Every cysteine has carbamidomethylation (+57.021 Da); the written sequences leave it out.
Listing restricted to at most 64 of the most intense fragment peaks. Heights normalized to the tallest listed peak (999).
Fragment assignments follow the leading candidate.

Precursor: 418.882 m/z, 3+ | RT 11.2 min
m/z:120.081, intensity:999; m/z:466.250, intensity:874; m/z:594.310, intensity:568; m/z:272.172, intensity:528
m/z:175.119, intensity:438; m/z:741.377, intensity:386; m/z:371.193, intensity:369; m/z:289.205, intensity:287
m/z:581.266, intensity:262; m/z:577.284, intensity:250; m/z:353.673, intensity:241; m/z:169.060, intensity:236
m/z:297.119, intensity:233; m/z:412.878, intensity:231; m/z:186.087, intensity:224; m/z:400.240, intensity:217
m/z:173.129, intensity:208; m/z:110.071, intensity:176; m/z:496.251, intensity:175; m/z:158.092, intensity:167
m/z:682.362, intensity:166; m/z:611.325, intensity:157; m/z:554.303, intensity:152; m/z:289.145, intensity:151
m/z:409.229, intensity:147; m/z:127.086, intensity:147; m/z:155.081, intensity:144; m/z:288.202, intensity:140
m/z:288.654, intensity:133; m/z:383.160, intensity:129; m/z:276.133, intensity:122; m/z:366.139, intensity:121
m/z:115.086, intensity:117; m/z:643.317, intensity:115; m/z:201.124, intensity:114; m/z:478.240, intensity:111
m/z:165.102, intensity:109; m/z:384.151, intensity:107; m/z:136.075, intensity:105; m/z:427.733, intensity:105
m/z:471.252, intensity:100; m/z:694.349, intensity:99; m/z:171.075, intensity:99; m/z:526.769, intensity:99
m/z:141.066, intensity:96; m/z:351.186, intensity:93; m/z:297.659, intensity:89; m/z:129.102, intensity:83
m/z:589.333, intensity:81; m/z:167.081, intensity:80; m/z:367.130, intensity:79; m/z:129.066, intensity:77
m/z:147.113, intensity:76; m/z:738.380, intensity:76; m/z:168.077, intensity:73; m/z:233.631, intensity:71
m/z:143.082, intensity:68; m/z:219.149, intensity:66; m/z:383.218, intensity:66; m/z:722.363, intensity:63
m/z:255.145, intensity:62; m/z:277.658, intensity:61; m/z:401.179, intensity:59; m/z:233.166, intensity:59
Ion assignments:
- y1, 175.119
- y2, 272.172
- y3, 409.229
- y4, 466.250
- y4^2, 233.631
- y5, 594.310
- y5^2, 297.659
- y6, 741.377
- y6^2, 371.193
- y7^2, 427.733
- y8^2, 471.252
- b2, 186.087
- b4, 401.179
- y2-17, 255.145
- y5-17, 577.284
- y5-17^2, 289.145
- y9-17^2, 526.769
- b2-18, 168.077
- b2-17, 169.060
- b3-17, 297.119
- b4-17, 384.151
- b5-18, 496.251
- b6-18, 643.317
- a2, 158.092
- prec-18^3, 412.878
- internal SL-28, 173.129
- internal SL, 201.124
- internal FQ, 276.133
- H immonium, 110.071
- F immonium, 120.081
Call: QGQSLFQGHPR 0.99
PTMs: none; Matched intensity: 65%; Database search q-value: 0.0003

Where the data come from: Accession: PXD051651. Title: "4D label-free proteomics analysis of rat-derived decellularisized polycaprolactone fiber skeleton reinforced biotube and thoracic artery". The sample originates from Rattus norvegicus. The study profiles the proteins in two decellularized rat-derived scaffolds to judge their capacity to induce vascular regeneration as vascular grafts. It compares a decellularized polycaprolactone fiber skeleton reinforced biotube with decellularized thoracic artery using label-free proteomics. Sample conditions: material: decellularized polycaprolactone fiber reinforced biotube. The digest was prepared with trypsin. Instrument and fragmentation method: Orbitrap Fusion, HCD.